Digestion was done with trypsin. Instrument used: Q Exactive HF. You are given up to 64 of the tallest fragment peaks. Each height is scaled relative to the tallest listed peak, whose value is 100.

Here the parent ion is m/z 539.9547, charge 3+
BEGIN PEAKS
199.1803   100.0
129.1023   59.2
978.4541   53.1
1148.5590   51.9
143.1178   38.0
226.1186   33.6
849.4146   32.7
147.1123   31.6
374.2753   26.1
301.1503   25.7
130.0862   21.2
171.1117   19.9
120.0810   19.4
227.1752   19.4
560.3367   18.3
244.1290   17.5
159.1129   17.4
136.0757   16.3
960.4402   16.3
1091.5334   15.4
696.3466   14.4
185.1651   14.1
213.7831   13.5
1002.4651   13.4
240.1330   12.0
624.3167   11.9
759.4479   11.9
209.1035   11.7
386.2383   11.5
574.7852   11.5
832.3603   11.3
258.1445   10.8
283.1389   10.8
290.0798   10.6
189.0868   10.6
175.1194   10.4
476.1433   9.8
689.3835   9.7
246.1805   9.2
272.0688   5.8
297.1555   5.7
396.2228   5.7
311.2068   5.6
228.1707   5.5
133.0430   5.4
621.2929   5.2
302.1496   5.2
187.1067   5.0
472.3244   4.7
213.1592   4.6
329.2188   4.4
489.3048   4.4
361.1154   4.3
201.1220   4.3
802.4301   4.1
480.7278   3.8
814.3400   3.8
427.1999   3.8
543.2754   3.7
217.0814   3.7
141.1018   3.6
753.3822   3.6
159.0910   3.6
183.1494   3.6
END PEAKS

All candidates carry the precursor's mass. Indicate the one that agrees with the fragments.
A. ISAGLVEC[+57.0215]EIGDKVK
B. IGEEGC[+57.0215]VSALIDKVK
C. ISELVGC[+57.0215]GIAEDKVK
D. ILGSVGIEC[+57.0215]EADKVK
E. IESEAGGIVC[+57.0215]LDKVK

Choice D (ILGSVGIEC[+57.0215]EADKVK).

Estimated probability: 99%
Annotation:
| m/z | ion |
|---|---|
| 199.1803 | a_2 |
| 129.1023 | y_1-H2O |
| 978.4541 | y_8 |
| 1148.5590 | y_10 |
| 143.1178 | internal LG-CO |
| 849.4146 | y_7 |
| 147.1123 | y_1 |
| 374.2753 | y_3 |
| 301.1503 | internal GSVG |
| 130.0862 | y_1-NH3 |
| 171.1117 | internal LG |
| 227.1752 | b_2 |
| 560.3367 | y_5 |
| 244.1290 | internal DK |
| 159.1129 | internal SV-CO |
| 960.4402 | y_8-H2O |
| 1091.5334 | y_9 |
| 696.3466 | y_13^2+ |
| 240.1330 | internal LGS-H2O |
| 624.3167 | y_11^2+ |
| 574.7852 | y_10^2+ |
| 258.1445 | internal LGS |
| 290.0798 | internal EC[+57.0215] |
| 476.1433 | internal C[+57.0215]EAD |
| 689.3835 | y_6 |
| 246.1805 | y_2 |
| 272.0688 | internal EC[+57.0215]-H2O |
| 228.1707 | y_2-H2O |
| 133.0430 | immonium C(cam) |
| 187.1067 | internal SV |
| 489.3048 | y_4 |
| 361.1154 | internal C[+57.0215]EA |
| 480.7278 | y_8-H2O^2+ |